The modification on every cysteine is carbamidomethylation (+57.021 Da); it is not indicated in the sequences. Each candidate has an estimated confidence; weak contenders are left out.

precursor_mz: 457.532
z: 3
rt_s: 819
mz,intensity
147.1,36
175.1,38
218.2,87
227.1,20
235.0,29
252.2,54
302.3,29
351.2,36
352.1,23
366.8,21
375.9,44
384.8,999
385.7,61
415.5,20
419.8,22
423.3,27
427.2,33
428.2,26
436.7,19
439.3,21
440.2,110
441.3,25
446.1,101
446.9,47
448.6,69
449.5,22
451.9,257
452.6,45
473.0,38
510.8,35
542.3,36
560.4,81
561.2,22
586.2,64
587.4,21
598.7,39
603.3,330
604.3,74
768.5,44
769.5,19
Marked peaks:
* 175.1 = y1
* 252.2 = b2
* 302.3 = b5 2+
* 351.2 = b3
* 384.8 = y6 2+
* 427.2 = y3
* 451.9 = prec-H2O 3+
* 510.8 = y8 2+
* 542.3 = y4
* 560.4 = y9 2+
* 603.3 = b5
* 604.3 = b5 isotope
* 768.5 = y6
* 769.5 = y6 isotope
Matches:
1. NHVHDPEDHDR	99%
Molecular formula: C55H79N21O21; Theoretical neutral mass: 1369.5759 Da; Matched intensity: 66%; Bonds covered: 6 of 10; Measured neutral mass: 1369.574 Da

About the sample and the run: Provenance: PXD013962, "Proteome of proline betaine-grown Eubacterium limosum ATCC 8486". The biological material was derived from Eubacterium limosum. Conditions of this sample: strain: ATCC 8486; material: cells; medium: defined medium with 50 mM proline betaine; treatment: growth substrate proline betaine. The proteins were cleaved with trypsin. The data come from Orbitrap Fusion. MS2 resolution: low (0.5 m/z tolerance).